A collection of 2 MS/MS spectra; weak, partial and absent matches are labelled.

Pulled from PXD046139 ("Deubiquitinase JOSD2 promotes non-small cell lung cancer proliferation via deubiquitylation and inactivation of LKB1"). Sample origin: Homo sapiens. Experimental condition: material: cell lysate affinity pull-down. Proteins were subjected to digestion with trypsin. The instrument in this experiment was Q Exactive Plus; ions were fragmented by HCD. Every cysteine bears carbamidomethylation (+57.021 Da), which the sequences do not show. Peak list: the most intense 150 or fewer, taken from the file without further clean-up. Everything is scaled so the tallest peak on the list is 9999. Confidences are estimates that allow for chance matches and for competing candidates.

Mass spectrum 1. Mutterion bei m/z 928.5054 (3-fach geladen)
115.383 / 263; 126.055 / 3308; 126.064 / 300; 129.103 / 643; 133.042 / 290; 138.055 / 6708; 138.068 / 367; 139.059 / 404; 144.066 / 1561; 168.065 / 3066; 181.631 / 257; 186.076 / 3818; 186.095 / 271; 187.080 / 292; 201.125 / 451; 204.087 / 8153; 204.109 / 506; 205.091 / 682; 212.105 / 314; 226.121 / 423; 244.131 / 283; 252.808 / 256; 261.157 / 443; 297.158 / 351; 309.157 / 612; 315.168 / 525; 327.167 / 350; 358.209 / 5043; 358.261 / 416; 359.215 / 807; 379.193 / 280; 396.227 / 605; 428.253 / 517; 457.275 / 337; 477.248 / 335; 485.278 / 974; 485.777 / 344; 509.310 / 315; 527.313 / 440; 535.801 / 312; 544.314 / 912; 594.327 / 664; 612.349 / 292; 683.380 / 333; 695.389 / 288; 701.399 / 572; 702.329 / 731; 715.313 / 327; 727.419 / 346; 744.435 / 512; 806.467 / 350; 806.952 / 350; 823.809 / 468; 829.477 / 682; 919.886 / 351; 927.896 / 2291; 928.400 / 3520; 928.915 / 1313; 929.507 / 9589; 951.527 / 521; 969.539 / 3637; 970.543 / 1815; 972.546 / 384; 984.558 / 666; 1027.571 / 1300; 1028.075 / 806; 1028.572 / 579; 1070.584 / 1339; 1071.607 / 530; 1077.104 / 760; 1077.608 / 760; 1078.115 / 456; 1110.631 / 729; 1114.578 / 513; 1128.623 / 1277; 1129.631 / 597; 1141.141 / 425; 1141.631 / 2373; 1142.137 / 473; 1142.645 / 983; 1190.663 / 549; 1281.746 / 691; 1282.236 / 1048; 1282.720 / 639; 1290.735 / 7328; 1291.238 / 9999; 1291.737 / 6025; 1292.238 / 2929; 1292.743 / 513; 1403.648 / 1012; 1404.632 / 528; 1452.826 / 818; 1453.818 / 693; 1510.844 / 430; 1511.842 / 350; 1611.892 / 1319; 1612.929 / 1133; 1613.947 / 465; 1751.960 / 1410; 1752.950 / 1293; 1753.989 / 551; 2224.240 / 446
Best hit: LSVGAVSSKPTTPTIATPQTVSVPNK, carrying O-linked sugar of composition HexNAc1 (+203.079 Da) at an undetermined site (0.90)
Ions assigned: 129.103 y1-H2O | 138.055 HexNAc fragment | 139.059 HexNAc fragment isotope | 144.066 HexNAc fragment | 168.065 HexNAc-2H2O | 186.076 HexNAc-H2O | 187.080 HexNAc-H2O isotope | 201.125 b2 | 204.087 HexNAc | 205.091 HexNAc isotope | 212.105 int PN | 226.121 int PQ | 244.131 y2-NH3 | 261.157 y2 | 309.157 int TPQ-H2O | 315.168 int SVGA | 327.167 int TPQ | 358.209 y3 | 359.215 y3 isotope | 428.253 b5 | 457.275 y4 | 485.278 y9 2+ | 485.777 y9 2+ isotope | 509.310 b6-H2O | 527.313 b6 | 535.801 y10 2+ | 544.314 y5 | 683.380 b8-H2O | 744.435 y7 | 806.467 b17 2+ | 829.477 b9 | 951.527 y9-H2O | 969.539 y9 | 970.543 y9 isotope | 1027.571 b11 | 1028.572 b11 isotope | 1070.584 y10 | 1077.104 y21 2+ | 1077.608 y21 2+ isotope | 1078.115 y21 2+ 2nd isotope | 1110.631 b12-H2O | 1128.623 b12 | 1129.631 b12 isotope | 1141.141 y23 2+ | 1141.631 y11 | 1142.645 y11 isotope | 1190.663 y24 2+ | 1290.735 Y0 2+ | 1291.238 Y0 2+ isotope | 1291.737 Y0 2+ 2nd isotope | 1292.238 Y0 2+ 3rd isotope | 1452.826 y14 | 1453.818 y14 isotope | 1510.844 b16 | 1511.842 b16 isotope | 1611.892 b17 | 1751.960 y17 | 1752.950 y17 isotope | 2224.240 y22

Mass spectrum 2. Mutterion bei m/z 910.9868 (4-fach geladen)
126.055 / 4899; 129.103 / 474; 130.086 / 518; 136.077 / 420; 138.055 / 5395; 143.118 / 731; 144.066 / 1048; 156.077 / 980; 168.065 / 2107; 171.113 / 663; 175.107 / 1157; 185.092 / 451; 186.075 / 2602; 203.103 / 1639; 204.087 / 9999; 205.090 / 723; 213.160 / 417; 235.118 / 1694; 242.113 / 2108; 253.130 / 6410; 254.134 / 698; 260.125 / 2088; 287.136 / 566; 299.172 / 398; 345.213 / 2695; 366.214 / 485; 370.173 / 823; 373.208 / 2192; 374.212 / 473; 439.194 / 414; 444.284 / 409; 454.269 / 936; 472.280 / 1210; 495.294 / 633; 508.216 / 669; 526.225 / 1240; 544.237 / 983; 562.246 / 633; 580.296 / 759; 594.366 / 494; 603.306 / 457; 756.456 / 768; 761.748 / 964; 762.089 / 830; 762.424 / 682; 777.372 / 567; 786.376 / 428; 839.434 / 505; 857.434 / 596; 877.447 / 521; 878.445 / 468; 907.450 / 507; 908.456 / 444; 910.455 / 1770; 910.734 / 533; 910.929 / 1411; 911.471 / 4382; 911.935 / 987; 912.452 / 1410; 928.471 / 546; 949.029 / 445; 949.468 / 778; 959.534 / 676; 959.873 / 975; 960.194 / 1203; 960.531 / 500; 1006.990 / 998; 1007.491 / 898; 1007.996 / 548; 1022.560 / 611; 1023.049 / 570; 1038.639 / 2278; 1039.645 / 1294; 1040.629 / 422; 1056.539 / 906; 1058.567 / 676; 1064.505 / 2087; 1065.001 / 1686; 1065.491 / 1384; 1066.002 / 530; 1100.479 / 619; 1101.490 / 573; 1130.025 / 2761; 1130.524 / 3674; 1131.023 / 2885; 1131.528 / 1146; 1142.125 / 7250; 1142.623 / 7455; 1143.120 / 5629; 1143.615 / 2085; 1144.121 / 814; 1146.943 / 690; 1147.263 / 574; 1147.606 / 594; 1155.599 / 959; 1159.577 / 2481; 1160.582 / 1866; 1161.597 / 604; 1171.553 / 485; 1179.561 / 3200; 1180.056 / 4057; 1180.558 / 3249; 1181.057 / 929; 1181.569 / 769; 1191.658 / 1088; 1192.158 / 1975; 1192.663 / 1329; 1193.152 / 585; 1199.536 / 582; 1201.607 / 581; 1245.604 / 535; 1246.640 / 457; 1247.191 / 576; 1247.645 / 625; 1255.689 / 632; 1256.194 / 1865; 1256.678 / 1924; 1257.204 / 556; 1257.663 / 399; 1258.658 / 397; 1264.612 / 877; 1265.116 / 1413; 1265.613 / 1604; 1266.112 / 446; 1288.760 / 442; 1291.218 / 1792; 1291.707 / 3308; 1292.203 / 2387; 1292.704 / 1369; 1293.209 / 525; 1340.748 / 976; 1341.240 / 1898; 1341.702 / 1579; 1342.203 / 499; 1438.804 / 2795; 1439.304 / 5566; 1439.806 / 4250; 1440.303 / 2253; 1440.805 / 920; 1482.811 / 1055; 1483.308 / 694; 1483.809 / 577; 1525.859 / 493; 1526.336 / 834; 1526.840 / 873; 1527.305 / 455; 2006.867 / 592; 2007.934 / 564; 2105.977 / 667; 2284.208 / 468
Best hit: not identified